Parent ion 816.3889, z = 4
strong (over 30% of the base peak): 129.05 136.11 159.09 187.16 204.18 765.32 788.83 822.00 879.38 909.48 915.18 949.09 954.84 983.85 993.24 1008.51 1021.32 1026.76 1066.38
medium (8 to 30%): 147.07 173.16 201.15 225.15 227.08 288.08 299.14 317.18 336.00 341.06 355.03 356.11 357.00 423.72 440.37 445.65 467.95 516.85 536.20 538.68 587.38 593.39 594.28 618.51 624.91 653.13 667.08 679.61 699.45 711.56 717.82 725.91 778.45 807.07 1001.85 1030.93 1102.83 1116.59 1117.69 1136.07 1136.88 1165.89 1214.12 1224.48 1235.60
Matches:
1. SVTIHDQHNTDWADLSSQFYLRESDIGK (confident)
Mass error: -1.9 ppm; Explained intensity: 43%; Backbone bonds with an ion: 14 of 27; Residues the ladder does not order: S1-V2, I4-H5, Q7-N9, T10-D11, S16-Q18, F19-D25
Annotated peaks: [(129.05, "y1-H2O"), (136.11, "imm(Y)"), (147.07, "y1"), (159.09, "imm(W)"), (187.16, "b2"), (204.18, "y2"), (288.08, "b3"), (299.14, "y3-H2O"), (317.18, "y3"), (516.85, "b9++"), (624.91, "b11++"), (653.13, "b6"), (679.61, "b18+++"), (717.82, "b12++"), (765.32, "y13++"), (822.00, "y14++"), (879.38, "y15++"), (909.48, "y23+++"), (915.18, "y16++"), (954.84, "b17++ or y24+++")]

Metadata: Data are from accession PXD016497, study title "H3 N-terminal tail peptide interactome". The sample comes from Xenopus laevis. The protease used was trypsin. Instrument = Orbitrap Fusion; fragmentation = HCD. Fragment tolerance: 0.5 m/z.